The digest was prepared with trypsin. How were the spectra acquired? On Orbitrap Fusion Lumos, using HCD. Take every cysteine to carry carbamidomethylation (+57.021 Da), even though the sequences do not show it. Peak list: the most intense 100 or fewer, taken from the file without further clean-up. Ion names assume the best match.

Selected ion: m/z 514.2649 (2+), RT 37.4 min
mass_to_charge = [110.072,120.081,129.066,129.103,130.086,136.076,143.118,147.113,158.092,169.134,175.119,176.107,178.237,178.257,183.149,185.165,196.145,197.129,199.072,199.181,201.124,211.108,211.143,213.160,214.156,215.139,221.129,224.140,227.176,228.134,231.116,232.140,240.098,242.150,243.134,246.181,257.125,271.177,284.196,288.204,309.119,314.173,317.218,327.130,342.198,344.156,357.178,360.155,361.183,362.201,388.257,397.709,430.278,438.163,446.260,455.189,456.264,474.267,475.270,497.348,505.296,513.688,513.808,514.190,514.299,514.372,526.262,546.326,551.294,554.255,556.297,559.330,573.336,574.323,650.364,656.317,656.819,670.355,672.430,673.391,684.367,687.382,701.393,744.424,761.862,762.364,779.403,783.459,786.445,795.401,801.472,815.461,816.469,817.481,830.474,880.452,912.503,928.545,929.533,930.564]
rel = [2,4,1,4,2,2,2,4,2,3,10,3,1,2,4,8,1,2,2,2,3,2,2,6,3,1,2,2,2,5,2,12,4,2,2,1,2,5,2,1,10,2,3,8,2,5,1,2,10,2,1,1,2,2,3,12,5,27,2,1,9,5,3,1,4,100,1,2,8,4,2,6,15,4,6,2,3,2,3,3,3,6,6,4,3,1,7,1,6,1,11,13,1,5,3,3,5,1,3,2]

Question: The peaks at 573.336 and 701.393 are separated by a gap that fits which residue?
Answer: That is a gap of 128.057, so it matches glutamine (Q) (residue mass 128.059).

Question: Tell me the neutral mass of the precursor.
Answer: Neutral mass: 1026.515 Da; formula: (m/z − 1.00728) × 2.

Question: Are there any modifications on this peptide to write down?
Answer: Yes. On the peptide: cyclisation to pyroglutamate on the N-terminus.

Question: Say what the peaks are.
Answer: y1-NH3+ = 158.092, y1+ = 175.119, b2+ = 199.072, y2+ = 232.140, b3-H2O+ = 309.119, b3+ = 327.130, y6-H2O++ = 342.198, y3-NH3+ = 344.156, y3+ = 361.183, b4-NH3+ = 438.163, b4+ = 455.189, y4+ = 474.267, y4+ 13C = 475.270, a5+ = 526.262, b5+ = 554.255, y5+ = 573.336, y6-NH3+ = 684.367, y6+ = 701.393

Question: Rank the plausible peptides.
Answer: (pyro)-QSQQVLEGR
How sure: 99%
Probable co-eluting peptide: VQEIIEAVK [z=2] - y1+ = 147.113, b2+ = 228.134, y2+ = 246.181, y3+ = 317.218, b3+ = 357.178, y4+ = 446.260, y6+ = 672.430, y7+ = 801.472, y8+ = 929.533